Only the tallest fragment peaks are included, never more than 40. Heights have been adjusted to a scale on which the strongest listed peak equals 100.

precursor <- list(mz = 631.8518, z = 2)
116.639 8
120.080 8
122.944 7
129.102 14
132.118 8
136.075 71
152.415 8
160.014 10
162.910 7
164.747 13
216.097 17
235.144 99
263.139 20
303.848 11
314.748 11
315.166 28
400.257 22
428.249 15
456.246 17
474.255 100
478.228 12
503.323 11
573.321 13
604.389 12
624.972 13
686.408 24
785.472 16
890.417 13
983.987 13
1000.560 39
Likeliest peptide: YVSQVLVPTEK (very strong)
Chemical formula: C58H95N13O18; Monoisotopic mass: 1261.6918 Da; Intensity explained: 74%; Bond coverage: 5 of 10; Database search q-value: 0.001; Species: Flavobacterium johnsoniae; Precursor neutral mass: 1261.689 Da; Peptide ends: one end was not made by the enzyme
Annotated peaks: 474.255 = y4, 573.321 = y5, 686.408 = y6, 785.472 = y7, 1000.560 = y9, 263.139 = b2, 478.228 = b4, 129.102 = y1-H2O, 456.246 = y4-H2O, 235.144 = a2, 216.097 = SQ internal, 315.166 = VSQ internal, 428.249 = SQVL internal, 136.075 = imm Y

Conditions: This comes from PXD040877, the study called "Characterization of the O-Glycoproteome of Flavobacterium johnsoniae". Species sampled: Flavobacterium johnsoniae UW101. Sample conditions: strain: UW101; extract: SDS-PAGE gel bands, trypsin digest. Enzyme: trypsin. Measurements were performed with Orbitrap Fusion Lumos as the instrument.